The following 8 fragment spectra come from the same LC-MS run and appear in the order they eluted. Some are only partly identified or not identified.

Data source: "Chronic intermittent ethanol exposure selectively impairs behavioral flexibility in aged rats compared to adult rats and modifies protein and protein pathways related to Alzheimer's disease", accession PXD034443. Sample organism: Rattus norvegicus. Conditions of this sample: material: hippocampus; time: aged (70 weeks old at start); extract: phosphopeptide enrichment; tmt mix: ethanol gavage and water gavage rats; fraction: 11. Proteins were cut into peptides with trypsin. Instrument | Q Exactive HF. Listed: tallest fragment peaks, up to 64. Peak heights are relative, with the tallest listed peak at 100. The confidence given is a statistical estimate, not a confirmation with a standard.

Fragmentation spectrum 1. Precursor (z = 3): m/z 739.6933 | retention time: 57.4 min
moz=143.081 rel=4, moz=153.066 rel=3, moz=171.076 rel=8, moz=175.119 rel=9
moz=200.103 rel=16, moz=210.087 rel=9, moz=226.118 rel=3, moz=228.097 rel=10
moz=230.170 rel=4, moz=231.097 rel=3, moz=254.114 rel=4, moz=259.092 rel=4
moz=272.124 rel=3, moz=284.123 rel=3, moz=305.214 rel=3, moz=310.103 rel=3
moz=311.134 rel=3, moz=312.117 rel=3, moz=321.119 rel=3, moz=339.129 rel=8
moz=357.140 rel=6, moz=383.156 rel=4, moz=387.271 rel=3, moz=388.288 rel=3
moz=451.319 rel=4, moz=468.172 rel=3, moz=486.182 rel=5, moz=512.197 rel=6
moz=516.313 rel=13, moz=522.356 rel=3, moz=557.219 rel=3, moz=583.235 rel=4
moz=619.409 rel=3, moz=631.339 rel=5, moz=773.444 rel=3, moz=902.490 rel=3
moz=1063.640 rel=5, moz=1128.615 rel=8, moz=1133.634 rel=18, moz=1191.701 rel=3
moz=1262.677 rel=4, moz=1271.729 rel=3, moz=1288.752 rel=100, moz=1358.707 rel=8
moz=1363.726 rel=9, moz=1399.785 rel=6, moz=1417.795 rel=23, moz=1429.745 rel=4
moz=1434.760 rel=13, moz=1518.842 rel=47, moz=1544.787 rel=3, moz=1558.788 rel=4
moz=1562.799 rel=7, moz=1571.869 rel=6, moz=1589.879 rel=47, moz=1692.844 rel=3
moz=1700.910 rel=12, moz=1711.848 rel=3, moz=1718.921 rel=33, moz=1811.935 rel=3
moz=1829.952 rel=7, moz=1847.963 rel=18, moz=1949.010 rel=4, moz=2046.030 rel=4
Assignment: unknown

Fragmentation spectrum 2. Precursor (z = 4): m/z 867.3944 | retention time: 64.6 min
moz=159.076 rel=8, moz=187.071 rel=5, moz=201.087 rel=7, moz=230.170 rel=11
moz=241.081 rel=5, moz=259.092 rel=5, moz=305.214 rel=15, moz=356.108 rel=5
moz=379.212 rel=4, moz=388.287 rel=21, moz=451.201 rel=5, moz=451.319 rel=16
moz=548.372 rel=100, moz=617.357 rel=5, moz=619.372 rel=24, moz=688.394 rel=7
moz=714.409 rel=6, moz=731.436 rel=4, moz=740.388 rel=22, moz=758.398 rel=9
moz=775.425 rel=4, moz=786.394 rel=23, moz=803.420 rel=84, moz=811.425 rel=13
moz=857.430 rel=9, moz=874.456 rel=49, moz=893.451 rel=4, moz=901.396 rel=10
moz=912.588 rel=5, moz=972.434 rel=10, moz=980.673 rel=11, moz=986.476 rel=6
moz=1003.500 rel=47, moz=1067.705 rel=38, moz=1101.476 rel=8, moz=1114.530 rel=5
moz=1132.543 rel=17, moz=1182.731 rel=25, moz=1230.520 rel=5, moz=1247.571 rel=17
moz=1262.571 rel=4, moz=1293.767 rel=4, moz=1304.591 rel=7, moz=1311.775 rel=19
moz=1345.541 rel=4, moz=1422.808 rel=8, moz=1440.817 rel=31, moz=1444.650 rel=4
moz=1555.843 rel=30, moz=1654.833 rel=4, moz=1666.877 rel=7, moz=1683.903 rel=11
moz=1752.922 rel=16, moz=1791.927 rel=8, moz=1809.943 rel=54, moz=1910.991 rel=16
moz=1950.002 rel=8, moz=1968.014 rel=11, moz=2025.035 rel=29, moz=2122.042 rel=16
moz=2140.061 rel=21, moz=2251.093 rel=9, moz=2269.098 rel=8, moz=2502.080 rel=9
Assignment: no reliable match

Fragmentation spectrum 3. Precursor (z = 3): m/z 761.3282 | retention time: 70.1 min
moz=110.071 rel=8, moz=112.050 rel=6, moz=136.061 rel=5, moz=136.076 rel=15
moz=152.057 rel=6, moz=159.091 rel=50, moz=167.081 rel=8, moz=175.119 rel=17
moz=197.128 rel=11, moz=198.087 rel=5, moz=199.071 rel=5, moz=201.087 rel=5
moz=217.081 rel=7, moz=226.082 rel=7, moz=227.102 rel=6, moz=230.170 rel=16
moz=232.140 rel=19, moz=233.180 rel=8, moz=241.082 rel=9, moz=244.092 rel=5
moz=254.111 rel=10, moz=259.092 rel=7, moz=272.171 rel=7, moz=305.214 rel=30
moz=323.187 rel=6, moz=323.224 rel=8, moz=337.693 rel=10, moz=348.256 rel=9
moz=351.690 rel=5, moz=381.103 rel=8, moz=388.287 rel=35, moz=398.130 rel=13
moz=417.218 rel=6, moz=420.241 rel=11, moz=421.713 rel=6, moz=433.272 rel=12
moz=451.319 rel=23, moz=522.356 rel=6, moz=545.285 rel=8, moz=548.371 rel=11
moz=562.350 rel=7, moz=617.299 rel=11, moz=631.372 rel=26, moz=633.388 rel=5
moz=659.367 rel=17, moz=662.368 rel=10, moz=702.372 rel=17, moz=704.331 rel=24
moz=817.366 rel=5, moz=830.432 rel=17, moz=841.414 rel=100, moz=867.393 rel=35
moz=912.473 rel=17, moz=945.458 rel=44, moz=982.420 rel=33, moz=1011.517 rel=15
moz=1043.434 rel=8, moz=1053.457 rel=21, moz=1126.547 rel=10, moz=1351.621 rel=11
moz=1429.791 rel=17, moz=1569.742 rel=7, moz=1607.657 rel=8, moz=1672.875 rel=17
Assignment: no reliable match

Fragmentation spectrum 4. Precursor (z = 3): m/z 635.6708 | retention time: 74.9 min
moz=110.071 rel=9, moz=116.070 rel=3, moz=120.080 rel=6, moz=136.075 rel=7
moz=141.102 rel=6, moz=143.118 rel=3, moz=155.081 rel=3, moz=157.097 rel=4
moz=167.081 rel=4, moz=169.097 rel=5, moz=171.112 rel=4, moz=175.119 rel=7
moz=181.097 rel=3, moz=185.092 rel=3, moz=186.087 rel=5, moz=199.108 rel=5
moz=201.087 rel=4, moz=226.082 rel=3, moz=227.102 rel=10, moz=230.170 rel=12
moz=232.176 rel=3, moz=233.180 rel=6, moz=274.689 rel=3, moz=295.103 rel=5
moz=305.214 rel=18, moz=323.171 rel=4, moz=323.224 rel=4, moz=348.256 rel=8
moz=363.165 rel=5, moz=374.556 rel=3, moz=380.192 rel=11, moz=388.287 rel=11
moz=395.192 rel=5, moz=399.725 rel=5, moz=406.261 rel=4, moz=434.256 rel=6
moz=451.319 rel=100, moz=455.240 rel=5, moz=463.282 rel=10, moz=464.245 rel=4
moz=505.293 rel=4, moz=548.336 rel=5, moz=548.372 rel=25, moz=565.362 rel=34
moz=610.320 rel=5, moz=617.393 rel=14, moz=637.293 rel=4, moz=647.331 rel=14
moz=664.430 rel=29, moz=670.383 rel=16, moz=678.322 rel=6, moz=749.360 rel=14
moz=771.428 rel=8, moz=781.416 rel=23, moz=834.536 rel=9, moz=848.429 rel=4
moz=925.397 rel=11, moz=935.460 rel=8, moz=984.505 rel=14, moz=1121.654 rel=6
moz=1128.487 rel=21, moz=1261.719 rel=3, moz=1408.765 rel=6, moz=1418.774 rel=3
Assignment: (tmtpro)-EPSGGS(ph)GTALVNK(tmtpro)
Match confidence: 0.25
Runners-up: (tmtpro)-EPS(ph)GGSGTALVNK(tmtpro) (prob. 0.25); (tmtpro)-EPSGGSGT(ph)ALVNK(tmtpro) (prob. 0.10)
Assignments for the first candidate: tag ion at 305.214, a1 at 406.261, b1 at 434.256, y1 at 451.319, y2-NH3 at 548.336, y2 at 565.362, y3 at 664.430, b9 at 1128.487

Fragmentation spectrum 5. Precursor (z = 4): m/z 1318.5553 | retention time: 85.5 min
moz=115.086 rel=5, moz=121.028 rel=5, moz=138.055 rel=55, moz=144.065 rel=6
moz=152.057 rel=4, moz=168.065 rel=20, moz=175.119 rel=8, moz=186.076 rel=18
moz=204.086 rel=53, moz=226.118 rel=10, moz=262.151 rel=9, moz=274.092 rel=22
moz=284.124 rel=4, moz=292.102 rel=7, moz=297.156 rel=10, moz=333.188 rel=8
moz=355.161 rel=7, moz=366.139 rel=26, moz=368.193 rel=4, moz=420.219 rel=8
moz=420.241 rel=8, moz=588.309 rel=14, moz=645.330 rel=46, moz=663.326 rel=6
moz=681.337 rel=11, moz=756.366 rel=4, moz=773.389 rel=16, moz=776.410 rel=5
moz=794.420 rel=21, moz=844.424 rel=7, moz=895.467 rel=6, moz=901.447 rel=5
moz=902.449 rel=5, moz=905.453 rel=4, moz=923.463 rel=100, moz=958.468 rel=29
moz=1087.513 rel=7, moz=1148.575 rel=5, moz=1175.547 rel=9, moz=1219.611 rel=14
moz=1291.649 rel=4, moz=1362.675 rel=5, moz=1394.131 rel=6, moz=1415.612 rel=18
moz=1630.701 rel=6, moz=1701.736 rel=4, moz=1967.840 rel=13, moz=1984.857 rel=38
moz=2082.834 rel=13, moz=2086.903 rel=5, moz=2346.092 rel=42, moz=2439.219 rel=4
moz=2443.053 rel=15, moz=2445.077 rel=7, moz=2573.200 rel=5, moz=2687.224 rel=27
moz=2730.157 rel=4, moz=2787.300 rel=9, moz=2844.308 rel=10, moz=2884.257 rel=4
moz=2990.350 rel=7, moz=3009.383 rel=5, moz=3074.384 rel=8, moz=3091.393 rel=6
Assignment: not identified

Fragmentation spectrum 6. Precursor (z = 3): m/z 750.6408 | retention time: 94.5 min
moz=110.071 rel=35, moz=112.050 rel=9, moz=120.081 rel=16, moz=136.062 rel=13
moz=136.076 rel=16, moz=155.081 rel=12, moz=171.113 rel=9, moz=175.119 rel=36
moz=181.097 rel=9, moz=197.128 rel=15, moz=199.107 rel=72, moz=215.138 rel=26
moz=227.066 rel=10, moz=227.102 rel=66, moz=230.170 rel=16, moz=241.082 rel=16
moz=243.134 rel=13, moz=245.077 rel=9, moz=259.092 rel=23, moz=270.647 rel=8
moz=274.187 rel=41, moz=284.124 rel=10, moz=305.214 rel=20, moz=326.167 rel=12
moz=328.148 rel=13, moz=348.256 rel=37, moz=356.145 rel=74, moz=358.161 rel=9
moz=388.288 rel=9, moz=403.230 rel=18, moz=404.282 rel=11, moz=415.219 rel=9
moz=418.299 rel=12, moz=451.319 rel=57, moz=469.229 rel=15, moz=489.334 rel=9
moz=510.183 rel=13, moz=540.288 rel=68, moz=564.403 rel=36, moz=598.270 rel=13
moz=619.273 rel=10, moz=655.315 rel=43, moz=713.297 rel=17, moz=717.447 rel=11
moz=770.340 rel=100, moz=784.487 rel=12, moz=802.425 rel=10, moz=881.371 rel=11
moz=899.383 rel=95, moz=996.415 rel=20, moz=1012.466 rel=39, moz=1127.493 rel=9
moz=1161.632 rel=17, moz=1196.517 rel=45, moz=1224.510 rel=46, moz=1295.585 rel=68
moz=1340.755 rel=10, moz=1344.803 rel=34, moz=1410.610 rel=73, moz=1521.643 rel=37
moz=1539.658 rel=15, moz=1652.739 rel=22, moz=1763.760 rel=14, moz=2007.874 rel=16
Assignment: unidentified

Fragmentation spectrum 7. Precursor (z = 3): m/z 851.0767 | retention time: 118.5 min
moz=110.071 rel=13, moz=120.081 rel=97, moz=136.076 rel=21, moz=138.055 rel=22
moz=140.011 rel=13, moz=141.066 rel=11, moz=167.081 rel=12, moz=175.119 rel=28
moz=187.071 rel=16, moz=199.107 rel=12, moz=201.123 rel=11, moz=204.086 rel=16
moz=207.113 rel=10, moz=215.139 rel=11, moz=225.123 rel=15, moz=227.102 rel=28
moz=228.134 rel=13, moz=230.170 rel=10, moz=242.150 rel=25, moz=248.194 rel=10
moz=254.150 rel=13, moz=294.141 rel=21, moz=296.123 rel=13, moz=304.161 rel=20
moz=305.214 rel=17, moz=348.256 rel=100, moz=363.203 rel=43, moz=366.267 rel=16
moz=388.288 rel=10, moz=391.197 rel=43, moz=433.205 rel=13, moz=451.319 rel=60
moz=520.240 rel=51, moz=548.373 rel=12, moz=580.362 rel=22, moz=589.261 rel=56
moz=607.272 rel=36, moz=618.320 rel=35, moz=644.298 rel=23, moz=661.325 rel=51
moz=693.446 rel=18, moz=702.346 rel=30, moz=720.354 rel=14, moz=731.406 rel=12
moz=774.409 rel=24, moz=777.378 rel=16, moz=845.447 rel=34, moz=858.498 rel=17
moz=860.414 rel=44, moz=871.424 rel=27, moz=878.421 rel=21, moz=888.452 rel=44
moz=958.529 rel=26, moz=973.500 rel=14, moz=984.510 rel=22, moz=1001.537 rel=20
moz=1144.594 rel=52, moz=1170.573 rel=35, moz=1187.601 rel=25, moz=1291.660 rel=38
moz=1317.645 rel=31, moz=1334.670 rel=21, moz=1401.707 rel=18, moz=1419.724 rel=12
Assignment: no confident match

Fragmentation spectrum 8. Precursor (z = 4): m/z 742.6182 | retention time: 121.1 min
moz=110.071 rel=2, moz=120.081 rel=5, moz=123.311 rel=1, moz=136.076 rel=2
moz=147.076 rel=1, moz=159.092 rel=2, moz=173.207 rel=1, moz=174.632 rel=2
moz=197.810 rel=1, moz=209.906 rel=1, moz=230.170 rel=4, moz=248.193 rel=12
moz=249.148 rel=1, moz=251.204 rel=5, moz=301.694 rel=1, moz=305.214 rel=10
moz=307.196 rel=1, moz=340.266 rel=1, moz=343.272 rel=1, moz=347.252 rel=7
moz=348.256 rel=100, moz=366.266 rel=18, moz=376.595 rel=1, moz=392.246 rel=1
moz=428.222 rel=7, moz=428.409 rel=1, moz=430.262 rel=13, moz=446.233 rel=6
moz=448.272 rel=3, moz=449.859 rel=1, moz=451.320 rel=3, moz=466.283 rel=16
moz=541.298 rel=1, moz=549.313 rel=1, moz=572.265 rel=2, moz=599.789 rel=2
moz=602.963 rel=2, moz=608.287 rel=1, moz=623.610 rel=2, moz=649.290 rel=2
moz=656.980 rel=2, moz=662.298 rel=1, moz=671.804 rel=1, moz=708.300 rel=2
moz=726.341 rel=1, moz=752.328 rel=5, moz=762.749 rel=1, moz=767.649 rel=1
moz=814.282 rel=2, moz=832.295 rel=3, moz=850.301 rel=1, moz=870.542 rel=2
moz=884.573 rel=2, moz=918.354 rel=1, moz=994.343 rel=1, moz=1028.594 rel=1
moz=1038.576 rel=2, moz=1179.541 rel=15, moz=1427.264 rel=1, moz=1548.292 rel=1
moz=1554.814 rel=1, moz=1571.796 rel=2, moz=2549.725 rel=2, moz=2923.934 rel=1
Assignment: not identified